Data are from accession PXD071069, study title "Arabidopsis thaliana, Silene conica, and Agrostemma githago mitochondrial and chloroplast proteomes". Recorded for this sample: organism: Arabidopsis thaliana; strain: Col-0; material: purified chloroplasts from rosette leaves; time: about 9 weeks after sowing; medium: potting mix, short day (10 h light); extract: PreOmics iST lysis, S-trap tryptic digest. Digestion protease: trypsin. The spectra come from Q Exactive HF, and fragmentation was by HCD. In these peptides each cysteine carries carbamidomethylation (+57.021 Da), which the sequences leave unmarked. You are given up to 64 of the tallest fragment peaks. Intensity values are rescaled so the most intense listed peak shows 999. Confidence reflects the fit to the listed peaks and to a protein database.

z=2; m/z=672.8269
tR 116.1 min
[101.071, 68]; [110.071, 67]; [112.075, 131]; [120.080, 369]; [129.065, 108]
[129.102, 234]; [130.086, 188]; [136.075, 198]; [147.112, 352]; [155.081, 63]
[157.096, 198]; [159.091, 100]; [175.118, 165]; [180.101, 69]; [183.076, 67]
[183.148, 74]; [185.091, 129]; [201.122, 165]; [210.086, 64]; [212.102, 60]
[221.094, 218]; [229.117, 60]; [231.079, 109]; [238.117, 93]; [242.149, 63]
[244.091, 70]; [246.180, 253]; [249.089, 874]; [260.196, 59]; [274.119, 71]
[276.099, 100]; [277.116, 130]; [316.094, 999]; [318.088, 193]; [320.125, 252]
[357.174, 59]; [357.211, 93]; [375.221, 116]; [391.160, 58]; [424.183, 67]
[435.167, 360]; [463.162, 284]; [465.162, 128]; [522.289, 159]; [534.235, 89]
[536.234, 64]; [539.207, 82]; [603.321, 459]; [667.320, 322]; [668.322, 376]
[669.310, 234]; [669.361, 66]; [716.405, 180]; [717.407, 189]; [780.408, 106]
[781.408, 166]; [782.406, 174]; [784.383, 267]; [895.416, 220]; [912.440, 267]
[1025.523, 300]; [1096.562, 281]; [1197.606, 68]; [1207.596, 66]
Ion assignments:
147.112: y1
246.180: y2
375.221: y3
522.289: y4
669.361: y5
784.383: y6
912.440: y7
1025.523: y8
1096.562: y9
1197.606: y10
249.089: b2
320.125: b3
129.102: y1-18
130.086: y1-17
357.211: y3-18
895.416: y7-17
185.091: b2-64
231.079: b2-18
221.094: a2
357.174: internal LQD
391.160: internal QDF
424.183: internal FFE
539.207: internal DFFE
101.071: imm Q
120.080: imm F
Proposed peptides: {"M[Oxidation]TALQDFFEVK": "confident"}
Elemental formula: C61H93N13O19S; Monoisotopic mass: 1343.6431 Da; Precursor error: -2.9 ppm; Share of listed intensity explained: 44%; Residues the ladder does not order: none